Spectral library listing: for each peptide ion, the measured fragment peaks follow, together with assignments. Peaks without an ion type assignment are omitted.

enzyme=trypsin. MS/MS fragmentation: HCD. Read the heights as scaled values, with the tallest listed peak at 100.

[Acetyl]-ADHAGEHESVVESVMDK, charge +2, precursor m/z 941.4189
110.072 60 immonium H
129.103 100 y(1)-H2O
130.087 22 y(1)-NH3
147.114 52 y(1)
262.142 29 y(2)
338.146 18 a(3)
366.144 38 b(3)
393.183 36 y(3)
437.178 23 b(4)
488.692 13 b(9)++
529.227 13 b(10)-H2O++
538.225 16 b(10)++
579.283 17 y(5)
623.238 20 b(6)
652.282 15 b(12)++
686.794 33 b(13)-H2O++
695.803 16 b(13)++
708.332 16 y(6)
760.305 15 b(7)
827.381 14 y(15)++
889.355 15 b(8)
932.429 13 precursor-H2O++
1075.449 17 b(10)
1259.588 15 y(11)
1303.564 13 b(12)
1445.682 16 y(13)
Reliability: very strong, 99%

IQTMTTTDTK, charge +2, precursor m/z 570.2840
129.103 49 y(1)-H2O
130.087 15 y(1)-NH3
147.114 27 y(1)
225.125 20 b(2)-NH3
242.151 42 b(2)
248.163 37 y(2)
363.189 11 y(3)
419.180 10 internal-TTTD
464.238 18 y(4)
565.287 19 y(5)
648.332 49 y(6)-H2O
666.331 33 y(6)
759.364 14 b(7)-H2O
777.376 100 b(7)
797.373 15 y(7)
898.420 56 y(8)
1009.466 11 y(9)-NH3
Reliability: very strong, 99%